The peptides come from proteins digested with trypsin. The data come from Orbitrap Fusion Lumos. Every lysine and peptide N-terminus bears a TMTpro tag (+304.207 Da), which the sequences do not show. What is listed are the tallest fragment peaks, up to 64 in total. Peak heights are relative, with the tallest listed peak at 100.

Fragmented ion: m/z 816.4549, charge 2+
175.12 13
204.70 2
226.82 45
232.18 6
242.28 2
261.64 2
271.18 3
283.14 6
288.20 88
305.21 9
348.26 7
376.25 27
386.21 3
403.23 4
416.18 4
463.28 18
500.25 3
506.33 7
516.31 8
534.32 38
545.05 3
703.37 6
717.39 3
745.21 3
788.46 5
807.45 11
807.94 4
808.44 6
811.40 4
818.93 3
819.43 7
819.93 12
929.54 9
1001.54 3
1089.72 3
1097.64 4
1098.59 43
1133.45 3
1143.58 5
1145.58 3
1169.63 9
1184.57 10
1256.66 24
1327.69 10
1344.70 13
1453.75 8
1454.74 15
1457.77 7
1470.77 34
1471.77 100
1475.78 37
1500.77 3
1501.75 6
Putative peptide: ASAPGQISVNDLR
Est. probability: 0.99
PTMs: only the fixed ones; Monoisotopic mass: 1630.8963 Da; Precursor error: -0.7 ppm; Measured neutral mass: 1630.895 Da
Peak annotations:
175.12 13 y1
204.70 2 unknown
226.82 45 unknown
232.18 6 unknown
242.28 2 unknown
261.64 2 unknown
271.18 3 y2-NH3
283.14 6 int(PGQ)
288.20 88 y2
305.21 9 whole tag
348.26 7 a1
376.25 27 b1
386.21 3 y3-NH3
403.23 4 y3
416.18 4 int(SVND)
463.28 18 b2
500.25 3 y4-NH3
506.33 7 a3
516.31 8 b3-H2O
534.32 38 b3
545.05 3 unknown
703.37 6 y6
717.39 3 unknown
745.21 3 unknown
788.46 5 unknown
807.45 11 precursor-H2O^2
807.94 4 precursor-NH3^2
808.44 6 precursor-NH3^2 13C
811.40 4 unknown
818.93 3 unknown
819.43 7 unknown
819.93 12 unknown
929.54 9 b7
1001.54 3 y9
1089.72 3 unknown
1097.64 4 b9-H2O
1098.59 43 y10
1133.45 3 unknown
1143.58 5 unknown
1145.58 3 unknown
1169.63 9 y11
1184.57 10 unknown
1256.66 24 y12
1327.69 10 b11-NH3
1344.70 13 b11
1453.75 8 unknown
1454.74 15 unknown
1457.77 7 unknown
1470.77 34 unknown
1471.77 100 unknown
1475.78 37 unknown
1500.77 3 unknown
1501.75 6 unknown